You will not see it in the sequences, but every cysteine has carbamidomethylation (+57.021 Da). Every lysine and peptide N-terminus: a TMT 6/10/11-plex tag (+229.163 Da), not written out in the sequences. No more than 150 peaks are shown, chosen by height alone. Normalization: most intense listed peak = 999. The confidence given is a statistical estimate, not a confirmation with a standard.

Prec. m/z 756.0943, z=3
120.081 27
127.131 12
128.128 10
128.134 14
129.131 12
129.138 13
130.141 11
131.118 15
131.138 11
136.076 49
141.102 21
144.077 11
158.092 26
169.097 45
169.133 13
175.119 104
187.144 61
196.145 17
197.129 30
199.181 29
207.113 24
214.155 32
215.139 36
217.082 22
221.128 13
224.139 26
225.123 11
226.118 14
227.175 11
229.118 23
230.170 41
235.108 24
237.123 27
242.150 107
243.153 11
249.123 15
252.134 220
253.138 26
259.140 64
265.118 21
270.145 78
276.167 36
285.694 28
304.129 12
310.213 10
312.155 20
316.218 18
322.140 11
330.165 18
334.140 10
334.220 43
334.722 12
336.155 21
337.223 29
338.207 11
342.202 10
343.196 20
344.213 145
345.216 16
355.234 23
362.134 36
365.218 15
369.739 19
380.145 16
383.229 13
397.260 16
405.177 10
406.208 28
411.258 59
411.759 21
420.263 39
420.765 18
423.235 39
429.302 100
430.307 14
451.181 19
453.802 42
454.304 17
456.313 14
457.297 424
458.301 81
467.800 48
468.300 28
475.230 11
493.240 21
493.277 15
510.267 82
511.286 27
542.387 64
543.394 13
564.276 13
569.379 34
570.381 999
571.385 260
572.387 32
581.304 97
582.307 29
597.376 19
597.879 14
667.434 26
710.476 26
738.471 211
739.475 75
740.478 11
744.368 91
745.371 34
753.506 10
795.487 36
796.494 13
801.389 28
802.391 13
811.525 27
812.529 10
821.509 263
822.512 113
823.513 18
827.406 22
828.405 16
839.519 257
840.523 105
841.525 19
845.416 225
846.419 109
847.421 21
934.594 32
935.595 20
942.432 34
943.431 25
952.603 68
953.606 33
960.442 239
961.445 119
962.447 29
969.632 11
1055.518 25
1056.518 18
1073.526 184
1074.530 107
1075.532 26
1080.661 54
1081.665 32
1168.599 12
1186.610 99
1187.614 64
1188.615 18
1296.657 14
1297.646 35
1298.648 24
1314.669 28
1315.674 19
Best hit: NLLPATLQLIDTYASFTR
Probability correct: 0.99
Modified residues: only the fixed ones | Formula: C101[13C]4H169N24[15N]O30 | Monoisotopic mass: 2265.2572 Da | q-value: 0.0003 | Source protein: E3 ubiquitin-protein ligase UBR4 (UBR4, Q5T4S7) | Residues: 1157-1174 | Taxon: Homo sapiens | Stretches of unproven order: none
Interpreted peaks: 120.081 imm(F), 127.131 tag reporter, 128.128 tag reporter, 128.134 tag reporter, 129.131 tag reporter, 129.138 tag reporter, 130.141 tag reporter, 131.138 tag reporter, 136.076 imm(Y), 141.102 internal PA-CO, 158.092 y1-NH3, 169.097 internal PA, 175.119 y1, 187.144 internal TL-CO, 197.129 internal TL-H2O, 199.181 internal LL-CO, 207.113 internal YA-CO, 214.155 internal LQ-CO, 215.139 internal TL, 217.082 internal DT, 221.128 internal FT-CO, 227.175 internal LL, 229.118 internal ID, 230.170 tag ion, 235.108 internal YA, 237.123 internal TY-CO, 242.150 internal LQ, 243.153 internal LQ iso1, 249.123 internal FT, 252.134 internal PAT-H2O, 253.138 internal PAT-H2O iso1, 259.140 y2-NH3, 265.118 internal TY, 270.145 internal PAT, 276.167 y2, 304.129 internal YAS-H2O, 312.155 internal IDT-H2O, 316.218 a1, 322.140 internal YAS, 330.165 internal IDT, 336.155 internal TYA, 342.202 internal LID, 343.196 internal TLQ, 344.213 b1, 345.216 b1 iso1, 355.234 internal LQL, 362.134 internal DTY-H2O, 380.145 internal DTY, 383.229 internal LPAT, 406.208 y3-NH3, 423.235 y3, 429.302 a2, 430.307 a2 iso1, 451.181 internal DTYA, 457.297 b2, 458.301 b2 iso1, 493.240 y4-NH3, 510.267 y4, 511.286 internal PATLQ, 542.387 a3, 543.394 a3 iso1, 564.276 y5-NH3, 570.381 b3, 571.385 b3 iso1, 572.387 b3 iso2, 581.304 y5, 582.307 y5 iso1, 667.434 b4, 710.476 a5, 738.471 b5, 739.475 b5 iso1, 740.478 b5 iso2, 744.368 y6, 745.371 y6 iso1, 811.525 a6, 812.529 a6 iso1, 821.509 b6-H2O, 822.512 b6-H2O iso1, 823.513 b6-H2O iso2, 827.406 y7-H2O, 828.405 y7-H2O iso1, 839.519 b6, 840.523 b6 iso1, 841.525 b6 iso2, 845.416 y7, 846.419 y7 iso1, 847.421 y7 iso2, 934.594 b7-H2O, 935.595 b7-H2O iso1, 942.432 y8-H2O, 943.431 y8-H2O iso1, 952.603 b7, 953.606 b7 iso1, 960.442 y8, 961.445 y8 iso1, 962.447 y8 iso2, 1055.518 y9-H2O, 1056.518 y9-H2O iso1, 1073.526 y9, 1074.530 y9 iso1, 1075.532 y9 iso2, 1080.661 b8, 1081.665 b8 iso1, 1168.599 y10-H2O, 1186.610 y10, 1187.614 y10 iso1, 1188.615 y10 iso2, 1296.657 y11-H2O, 1297.646 y11-NH3, 1298.648 y11-NH3 iso1, 1314.669 y11, 1315.674 y11 iso1

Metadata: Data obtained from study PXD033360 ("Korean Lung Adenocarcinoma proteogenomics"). This sample is of Homo sapiens origin. Experimental condition: material: lung tissue; clinical group: never-smoker lung adenocarcinoma without EGFR or ALK alteration; extract: tryptic peptides, high-pH reversed-phase fraction, global proteome; fraction: 6. Digest: trypsin. Instrument: Q Exactive (fragmentation by HCD).